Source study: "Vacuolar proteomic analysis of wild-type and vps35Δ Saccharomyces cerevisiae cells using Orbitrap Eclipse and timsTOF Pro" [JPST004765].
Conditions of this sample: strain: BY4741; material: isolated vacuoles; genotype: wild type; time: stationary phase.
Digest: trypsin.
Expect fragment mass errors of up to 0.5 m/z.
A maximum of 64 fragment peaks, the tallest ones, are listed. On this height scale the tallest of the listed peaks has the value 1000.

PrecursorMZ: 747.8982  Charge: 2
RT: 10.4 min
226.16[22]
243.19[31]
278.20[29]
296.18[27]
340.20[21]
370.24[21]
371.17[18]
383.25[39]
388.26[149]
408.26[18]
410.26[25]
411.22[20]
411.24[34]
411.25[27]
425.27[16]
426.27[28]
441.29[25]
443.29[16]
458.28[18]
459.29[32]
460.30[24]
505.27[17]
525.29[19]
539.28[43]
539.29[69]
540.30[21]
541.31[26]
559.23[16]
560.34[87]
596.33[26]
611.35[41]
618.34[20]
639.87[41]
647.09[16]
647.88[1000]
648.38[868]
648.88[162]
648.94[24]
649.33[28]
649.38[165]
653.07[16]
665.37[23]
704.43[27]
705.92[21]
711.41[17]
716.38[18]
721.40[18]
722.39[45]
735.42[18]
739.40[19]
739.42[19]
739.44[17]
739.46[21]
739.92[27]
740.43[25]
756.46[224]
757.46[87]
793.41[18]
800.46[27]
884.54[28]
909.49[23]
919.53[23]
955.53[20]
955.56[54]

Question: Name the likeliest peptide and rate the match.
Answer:
#1 SLPQNAQPVTAPGSK | high

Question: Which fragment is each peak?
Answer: 388.26 is y4, 459.29 is y5, 560.34 is y6, 756.46 is y8, 884.54 is y9, 955.56 is y10, 647.88 is y13++, 704.43 is y14++, 426.27 is b4, 540.30 is b5, 611.35 is b6, 441.29 is y5-H2O, 722.39 is b7-NH3, 757.46 is y8 isotope

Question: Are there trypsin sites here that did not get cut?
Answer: No, none.